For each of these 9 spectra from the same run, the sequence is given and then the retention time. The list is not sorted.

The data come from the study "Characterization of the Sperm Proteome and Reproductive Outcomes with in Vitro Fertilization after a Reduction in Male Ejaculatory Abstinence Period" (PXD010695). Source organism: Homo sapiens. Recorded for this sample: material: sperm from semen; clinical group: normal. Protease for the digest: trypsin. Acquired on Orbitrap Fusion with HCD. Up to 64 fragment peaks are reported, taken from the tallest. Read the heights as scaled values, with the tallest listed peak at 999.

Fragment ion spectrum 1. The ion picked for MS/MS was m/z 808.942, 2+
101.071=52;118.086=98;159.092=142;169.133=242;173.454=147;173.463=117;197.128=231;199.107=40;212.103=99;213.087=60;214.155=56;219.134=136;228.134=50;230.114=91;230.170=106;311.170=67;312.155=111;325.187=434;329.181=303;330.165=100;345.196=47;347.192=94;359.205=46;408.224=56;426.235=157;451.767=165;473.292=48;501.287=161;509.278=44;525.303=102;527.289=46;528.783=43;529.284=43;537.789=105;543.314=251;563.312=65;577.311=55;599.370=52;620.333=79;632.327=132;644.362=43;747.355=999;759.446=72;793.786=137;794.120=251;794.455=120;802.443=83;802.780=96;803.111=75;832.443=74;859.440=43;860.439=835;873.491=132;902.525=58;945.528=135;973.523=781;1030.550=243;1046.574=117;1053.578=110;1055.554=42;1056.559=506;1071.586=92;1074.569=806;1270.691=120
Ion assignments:
101.071	immonium Q
118.086	y1
169.133	int. PV-CO
197.128	int. PV
199.107	int. TP
212.103	int. QT-H2O
219.134	y2
228.134	int. VQ
230.114	int. QT
230.170	tag ion
325.187	int. PVQ
329.181	y3-H2O
330.165	y3-NH3
345.196	b1
347.192	y3
426.235	int. TPVQ
473.292	a3
501.287	b3
525.303	y5-H2O
543.314	y5
632.327	b4
644.362	y6
747.355	b5
832.443	a6
860.439	b6
945.528	a7
973.523	b7
1046.574	a8
1056.559	b8-H2O
1074.569	b8
1270.691	b10
Sequence: [TMT6plex]-DGVMDLLTPVQTV
ID confidence: very high, 99%
RT: 35.5 min

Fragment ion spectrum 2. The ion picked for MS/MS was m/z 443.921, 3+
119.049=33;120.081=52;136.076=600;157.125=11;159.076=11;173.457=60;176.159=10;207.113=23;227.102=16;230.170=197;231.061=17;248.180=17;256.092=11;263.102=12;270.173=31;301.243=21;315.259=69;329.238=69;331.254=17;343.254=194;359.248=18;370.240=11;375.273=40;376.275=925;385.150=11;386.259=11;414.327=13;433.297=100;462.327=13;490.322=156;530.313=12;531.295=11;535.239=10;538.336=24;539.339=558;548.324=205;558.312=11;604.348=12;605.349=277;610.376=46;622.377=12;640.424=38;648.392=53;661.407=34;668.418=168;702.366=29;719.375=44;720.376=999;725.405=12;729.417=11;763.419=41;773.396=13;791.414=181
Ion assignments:
120.081	immonium F
136.076	immonium Y
230.170	tag ion
231.061	int. DD
263.102	int. FD
270.173	y2++
315.259	a1
343.254	b1
359.248	y1-NH3
376.275	y1
462.327	a2
490.322	b2
539.339	y2
605.349	b3
610.376	y3
702.366	b4-H2O
720.376	b4
725.405	y4
763.419	a5
773.396	b5-H2O
791.414	b5
Sequence: [TMT6plex]-IFDDAYK[TMT6plex]
ID confidence: very high, 99%
RT: 25.8 min

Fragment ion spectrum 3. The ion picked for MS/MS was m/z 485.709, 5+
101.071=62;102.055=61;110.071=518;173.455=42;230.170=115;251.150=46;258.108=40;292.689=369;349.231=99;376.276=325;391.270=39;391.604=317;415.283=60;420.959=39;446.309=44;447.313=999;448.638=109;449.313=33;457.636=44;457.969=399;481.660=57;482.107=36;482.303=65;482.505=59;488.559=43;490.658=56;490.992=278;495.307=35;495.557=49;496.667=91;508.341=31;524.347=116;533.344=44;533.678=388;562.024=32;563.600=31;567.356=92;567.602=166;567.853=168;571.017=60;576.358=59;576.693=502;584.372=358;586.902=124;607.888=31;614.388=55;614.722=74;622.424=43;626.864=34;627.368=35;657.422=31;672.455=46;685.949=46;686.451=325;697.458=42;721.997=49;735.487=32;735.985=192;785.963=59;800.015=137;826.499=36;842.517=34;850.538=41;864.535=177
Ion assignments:
101.071	immonium Q
102.055	immonium E
110.071	immonium H
230.170	tag ion
251.150	int. LH
258.108	int. QE
292.689	y3++
349.231	y4++
376.276	y1
391.604	b4+++
415.283	b5+++
447.313	y2
457.969	b6+++
482.107	prec-H2O^5
482.303	prec-NH3^5
482.505	prec-NH3^5 13C
490.992	b7+++
533.678	b8+++
576.693	b9+++
584.372	y3
586.902	b4++
614.388	b10+++
614.722	b10+++ 13C
622.424	b5++
626.864	y9++
627.368	y9++ 13C
686.451	b6++
697.458	y4
735.985	b7++
800.015	b8++
826.499	y5
864.535	b9++
Sequence: [TMT6plex]-K[TMT6plex]K[TMT6plex]LDAQVQELHAK[TMT6plex]
ID confidence: very high, 99%
RT: 18.6 min

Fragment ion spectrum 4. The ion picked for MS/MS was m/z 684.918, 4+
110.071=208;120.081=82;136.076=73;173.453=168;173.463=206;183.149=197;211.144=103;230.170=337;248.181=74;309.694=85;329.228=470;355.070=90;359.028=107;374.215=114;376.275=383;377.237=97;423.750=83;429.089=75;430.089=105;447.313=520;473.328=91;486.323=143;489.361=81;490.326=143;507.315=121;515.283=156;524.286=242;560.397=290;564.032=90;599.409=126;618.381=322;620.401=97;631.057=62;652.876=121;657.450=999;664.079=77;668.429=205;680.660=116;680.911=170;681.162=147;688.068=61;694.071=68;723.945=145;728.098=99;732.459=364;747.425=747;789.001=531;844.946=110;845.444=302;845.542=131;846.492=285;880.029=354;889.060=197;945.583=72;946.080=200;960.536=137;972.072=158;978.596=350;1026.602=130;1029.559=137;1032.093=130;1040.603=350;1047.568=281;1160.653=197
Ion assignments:
110.071	immonium H
120.081	immonium F
183.149	int. PL-CO
211.144	int. PL
230.170	tag ion
329.228	y4++
376.275	y1
377.237	b1
447.313	y2
486.323	int. QK[TMT6plex]
490.326	b2
560.397	y3
564.032	y11+++
599.409	int. IQK[TMT6plex]
618.381	b3
631.057	y13+++
657.450	y4
664.079	y14+++
668.429	y8++
680.660	prec-NH3++++
680.911	prec-NH3++++ 13C
681.162	prec-NH3++++ 13C2
694.071	b14+++
723.945	y9-NH3++
732.459	y9++
747.425	b4
789.001	y10++
845.542	y11++
846.492	b5
880.029	b11++
889.060	y12++
946.080	y13++
960.536	b6
972.072	b13++
978.596	y7
1029.559	b7-H2O
1032.093	b14-NH3++
1040.603	b14++
1047.568	b7
1160.653	b8
Sequence: [TMT6plex]-FLQEVNSLIQK[TMT6plex]PSHPLAK[TMT6plex]
ID confidence: very high, 99%
RT: 31.8 min

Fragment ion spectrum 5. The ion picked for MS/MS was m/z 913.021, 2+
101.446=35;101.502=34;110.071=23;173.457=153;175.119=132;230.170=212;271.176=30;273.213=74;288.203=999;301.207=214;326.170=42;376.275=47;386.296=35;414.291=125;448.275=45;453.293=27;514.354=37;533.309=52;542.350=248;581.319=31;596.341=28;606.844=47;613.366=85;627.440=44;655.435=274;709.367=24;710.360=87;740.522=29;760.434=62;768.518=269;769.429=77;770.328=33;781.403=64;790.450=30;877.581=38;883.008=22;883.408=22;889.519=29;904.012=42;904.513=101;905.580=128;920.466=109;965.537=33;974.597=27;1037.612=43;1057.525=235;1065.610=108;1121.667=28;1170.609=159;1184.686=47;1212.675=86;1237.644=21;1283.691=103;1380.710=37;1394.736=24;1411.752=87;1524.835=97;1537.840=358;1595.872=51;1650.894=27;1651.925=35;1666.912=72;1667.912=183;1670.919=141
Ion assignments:
110.071	immonium H
175.119	y1
230.170	tag ion
271.176	y2-NH3
273.213	a1
288.203	y2
301.207	b1
326.170	int. PLD
386.296	a2
414.291	b2
453.293	b6++
514.354	a3
533.309	b7++
542.350	b3
596.341	y5-NH3
606.844	b8++
613.366	y5
627.440	a4
655.435	b4
740.522	a5
760.434	y6
768.518	b5
769.429	b11++
877.581	a6
904.012	prec-H2O++
904.513	prec-NH3++
905.580	b6
920.466	y7
1037.612	a7
1057.525	y8
1065.610	b7
1170.609	y9
1184.686	a8
1212.675	b8
1283.691	y10
1394.736	y11-NH3
1411.752	y11
1524.835	y12
1537.840	b11
Sequence: [TMT6plex]-ALQLLHC[Carbamidomethyl]FPLDIR
ID confidence: very high, 99%
RT: 33.0 min

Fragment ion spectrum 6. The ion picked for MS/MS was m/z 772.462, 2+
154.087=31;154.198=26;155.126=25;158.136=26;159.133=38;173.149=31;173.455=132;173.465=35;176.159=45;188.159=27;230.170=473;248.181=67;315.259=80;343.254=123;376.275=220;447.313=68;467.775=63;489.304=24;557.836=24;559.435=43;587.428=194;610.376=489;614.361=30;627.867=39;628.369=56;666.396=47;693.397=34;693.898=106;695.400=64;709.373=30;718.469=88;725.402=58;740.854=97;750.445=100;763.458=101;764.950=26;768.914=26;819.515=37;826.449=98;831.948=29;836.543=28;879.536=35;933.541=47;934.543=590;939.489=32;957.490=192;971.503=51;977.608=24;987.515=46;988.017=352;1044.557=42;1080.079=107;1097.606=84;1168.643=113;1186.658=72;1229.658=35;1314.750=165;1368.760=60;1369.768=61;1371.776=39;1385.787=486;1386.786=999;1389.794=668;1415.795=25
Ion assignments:
230.170	tag ion
376.275	y1
447.313	y2
467.775	b4++
559.435	a1
587.428	b1
610.376	y3
718.469	b2
725.402	y4
763.458	prec-H2O++
819.515	b3
826.449	y5
934.543	b4
957.490	y6
1097.606	b5
1168.643	b6
Sequence: [TMT6plex]-K[TMT6plex]MTDYAK[TMT6plex]
ID confidence: very high, 99%
RT: 16.9 min

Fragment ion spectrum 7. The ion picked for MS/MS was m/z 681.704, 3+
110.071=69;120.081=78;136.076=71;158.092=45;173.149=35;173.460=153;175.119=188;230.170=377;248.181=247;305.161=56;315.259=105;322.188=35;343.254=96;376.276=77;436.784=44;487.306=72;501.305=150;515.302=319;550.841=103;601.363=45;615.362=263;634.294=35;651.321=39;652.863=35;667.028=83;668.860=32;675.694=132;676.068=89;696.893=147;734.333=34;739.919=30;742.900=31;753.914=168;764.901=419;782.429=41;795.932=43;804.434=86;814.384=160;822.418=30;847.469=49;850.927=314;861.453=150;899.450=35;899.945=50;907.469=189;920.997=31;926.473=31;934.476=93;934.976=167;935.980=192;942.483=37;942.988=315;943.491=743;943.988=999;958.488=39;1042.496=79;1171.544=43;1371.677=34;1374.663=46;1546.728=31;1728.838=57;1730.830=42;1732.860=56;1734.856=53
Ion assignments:
120.081	immonium F
136.076	immonium Y
158.092	y1-NH3
175.119	y1
230.170	tag ion
305.161	y2-NH3
315.259	a1
322.188	y2
343.254	b1
436.784	b4++
487.306	a3
501.305	b5++
515.302	b3
550.841	b6++
615.362	b7++
634.294	y5-NH3
651.321	y5
675.694	prec-H2O+++
696.893	b8++
753.914	b9++
764.901	y10++
795.932	b10-NH3++
804.434	b10++
814.384	y6
822.418	y11++
850.927	y12++
861.453	b11++
926.473	b12-NH3++
1042.496	y8
1171.544	y9
Sequence: [TMT6plex]-IGDK[TMT6plex]EVEYNTNFR
ID confidence: very high, 99%
RT: 21.4 min

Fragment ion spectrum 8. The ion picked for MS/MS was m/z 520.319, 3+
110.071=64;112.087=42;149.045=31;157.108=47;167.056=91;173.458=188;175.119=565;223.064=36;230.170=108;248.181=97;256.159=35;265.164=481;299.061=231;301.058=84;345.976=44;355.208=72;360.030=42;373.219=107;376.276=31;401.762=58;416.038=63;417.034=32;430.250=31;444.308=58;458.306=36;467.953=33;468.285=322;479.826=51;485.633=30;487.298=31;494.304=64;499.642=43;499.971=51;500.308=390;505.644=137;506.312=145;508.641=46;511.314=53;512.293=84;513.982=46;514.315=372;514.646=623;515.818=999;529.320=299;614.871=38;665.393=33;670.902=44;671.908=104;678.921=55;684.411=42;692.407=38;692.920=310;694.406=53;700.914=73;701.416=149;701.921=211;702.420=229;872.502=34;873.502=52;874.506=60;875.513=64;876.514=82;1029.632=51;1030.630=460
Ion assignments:
112.087	immonium R-NH3
157.108	y1-H2O
175.119	y1
230.170	tag ion
256.159	y4-H2O++
265.164	y4++
355.208	int. PTR
401.762	b3++
458.306	b4++
511.314	y4-H2O
512.293	y4-NH3
514.315	prec-H2O+++
514.646	prec-NH3+++
515.818	b5++
529.320	y4
614.871	b7++
684.411	b8-NH3++
692.920	b8++
1030.630	b5
Sequence: [TMT6plex]-K[TMT6plex]TNIDPTRR
ID confidence: very high, 98%
RT: 11.6 min

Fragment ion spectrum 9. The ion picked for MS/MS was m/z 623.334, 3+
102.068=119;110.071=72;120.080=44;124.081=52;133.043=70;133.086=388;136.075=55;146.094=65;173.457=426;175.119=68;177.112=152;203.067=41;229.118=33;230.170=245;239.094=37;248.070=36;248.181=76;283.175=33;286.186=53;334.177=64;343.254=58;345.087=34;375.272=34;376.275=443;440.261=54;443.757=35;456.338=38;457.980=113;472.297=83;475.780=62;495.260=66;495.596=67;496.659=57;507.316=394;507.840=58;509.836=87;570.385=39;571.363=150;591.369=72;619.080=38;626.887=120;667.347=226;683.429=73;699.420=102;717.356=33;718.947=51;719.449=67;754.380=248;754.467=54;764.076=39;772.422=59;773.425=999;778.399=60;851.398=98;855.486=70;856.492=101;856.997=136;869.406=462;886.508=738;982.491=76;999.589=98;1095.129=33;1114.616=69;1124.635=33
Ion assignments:
133.043	immonium C(cam)
203.067	int. SD
229.118	int. DL
230.170	tag ion
248.070	int. SC[Carbamidomethyl]
334.177	y3++
376.275	y1
472.297	b2
507.316	y2
571.363	b3
667.347	y3
754.380	y4
773.425	b5
851.398	y5-H2O
869.406	y5
886.508	b6
982.491	y6
999.589	b7
1114.616	b8
Sequence: [TMT6plex]-EIVSDLIDSC[Carbamidomethyl]MK[TMT6plex]
ID confidence: very high, 98%
RT: 37.1 min